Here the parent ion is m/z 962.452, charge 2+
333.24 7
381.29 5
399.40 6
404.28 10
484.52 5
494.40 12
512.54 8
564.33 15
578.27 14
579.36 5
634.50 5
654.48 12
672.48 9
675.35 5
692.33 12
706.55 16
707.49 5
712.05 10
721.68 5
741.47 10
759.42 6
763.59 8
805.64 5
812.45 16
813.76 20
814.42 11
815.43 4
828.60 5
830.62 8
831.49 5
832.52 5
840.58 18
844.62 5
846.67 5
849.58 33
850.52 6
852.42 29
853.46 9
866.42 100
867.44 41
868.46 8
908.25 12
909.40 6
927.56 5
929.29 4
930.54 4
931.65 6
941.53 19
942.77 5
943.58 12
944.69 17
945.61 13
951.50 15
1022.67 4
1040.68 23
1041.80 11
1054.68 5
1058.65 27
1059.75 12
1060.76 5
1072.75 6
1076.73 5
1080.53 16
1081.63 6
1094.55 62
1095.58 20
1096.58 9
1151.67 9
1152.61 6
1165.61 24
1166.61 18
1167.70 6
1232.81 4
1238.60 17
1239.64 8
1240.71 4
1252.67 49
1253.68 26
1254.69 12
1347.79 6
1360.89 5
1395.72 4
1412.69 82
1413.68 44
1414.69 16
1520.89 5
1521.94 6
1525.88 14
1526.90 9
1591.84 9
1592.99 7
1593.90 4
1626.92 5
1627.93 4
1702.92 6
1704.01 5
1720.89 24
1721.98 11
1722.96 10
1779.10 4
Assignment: LLATLC[Carbamidomethyl]SAE[Methyl]VC[Carbamidomethyl]QC[Carbamidomethyl]AEGK
Reliability: strong
Alternative assignments: none
Modifications: carbamidomethylation on C6, methylation on E9, carbamidomethylation on C11 and carbamidomethylation on C13
Chemical formula: C78H134N22O28S3
Calculated monoisotopic mass: 1922.8900 Da
Matched intensity: 55%
Bonds covered: 14 of 16
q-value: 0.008
Labelled peaks: 1412.69 y12, 1094.55 y9, 1252.67 y11, 1413.68 y12 13C, 849.58 y15^2, 852.42 y7, 1253.68 y11 13C, 1165.61 y10, 1720.89 b15, 1095.58 y9 13C, 840.58 y15-18^2, 1166.61 y10 13C, 812.45 b8-18, 564.33 y5, 951.50 y8, 1525.88 y13, 654.48 b6-18, 692.33 y6, 494.40 b5-18, 1721.98 b15 13C, 404.28 y4, 741.47 b7-18, 1526.90 y13 13C, 853.46 y7 13C, 1591.84 b14, 672.48 b6, 512.54 b5, 830.62 b8, 763.59 y13^2, 1592.99 b14 13C, 333.24 y3, 1702.92 b15-18, 399.40 b4, 1072.75 b10, 1521.94 b13 13C, 759.42 b7, 1520.89 b13, 831.49 b8 13C, 1054.68 b10-18, 1704.01 b15-18 13C, 1626.92 y14, 675.35 y6-17, 381.29 b4-18, 1360.89 b12, 484.52 a5, 1395.72 y12-17, 1232.81 b11, 1627.93 y14 13C

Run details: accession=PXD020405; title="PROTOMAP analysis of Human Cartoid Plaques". Sampled organism(s): Homo sapiens. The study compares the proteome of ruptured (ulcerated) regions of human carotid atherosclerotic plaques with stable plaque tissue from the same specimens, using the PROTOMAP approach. Sample details: material: carotid atherosclerotic plaque tissue; clinical group: carotid atherosclerosis; method: SDS-PAGE in-gel tryptic digest, label-free LC-MS/MS; fraction: gel band 16. Digested with trypsin. Spectra were acquired by CID fragmentation. Fragment masses are of low resolution, good to about 0.5 m/z.